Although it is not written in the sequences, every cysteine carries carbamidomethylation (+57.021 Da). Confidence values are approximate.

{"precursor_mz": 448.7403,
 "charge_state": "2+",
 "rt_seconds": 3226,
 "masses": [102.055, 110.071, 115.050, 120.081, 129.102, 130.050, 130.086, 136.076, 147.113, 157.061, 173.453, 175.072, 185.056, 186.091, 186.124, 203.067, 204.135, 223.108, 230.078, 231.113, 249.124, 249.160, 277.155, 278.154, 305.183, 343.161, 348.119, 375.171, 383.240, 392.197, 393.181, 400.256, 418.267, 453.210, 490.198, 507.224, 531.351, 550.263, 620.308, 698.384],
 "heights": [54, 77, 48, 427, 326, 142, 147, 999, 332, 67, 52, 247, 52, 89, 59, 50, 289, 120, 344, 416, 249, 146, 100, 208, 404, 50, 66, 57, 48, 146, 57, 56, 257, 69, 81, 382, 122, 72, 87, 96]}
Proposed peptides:
1) DSYILTGK [almost certain]
PTMs: none
Chemical formula: C40H65N9O14
Calculated mass: 895.4651 Da
Precursor mass error: +1.1 ppm
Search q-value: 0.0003
Protein: FAD dependent oxidoreductase (glpO, D5RC44)
Species: Fusobacterium nucleatum
Neutral mass: 895.466 Da
Residues the ladder does not order: D1-S2
Peak annotations: [(147.113, "y1"), (204.135, "y2"), (305.183, "y3"), (418.267, "y4"), (531.351, "y5"), (203.067, "b2"), (129.102, "y1-H2O"), (130.086, "y1-NH3"), (186.124, "y2-H2O"), (400.256, "y4-H2O"), (185.056, "b2-H2O"), (348.119, "b3-H2O"), (175.072, "a2"), (249.160, "int. YI-CO"), (277.155, "int. YI"), (136.076, "Imm-Y")]

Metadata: Derived from Fusobacterium nucleatum subsp. nucleatum ATCC 23726. Recorded for this sample: strain: ATCC 23726; material: cells; genome: NZ_CP028109.1. Digest: trypsin. Mass spectrometer: Orbitrap Fusion. Fragmentation method: HCD.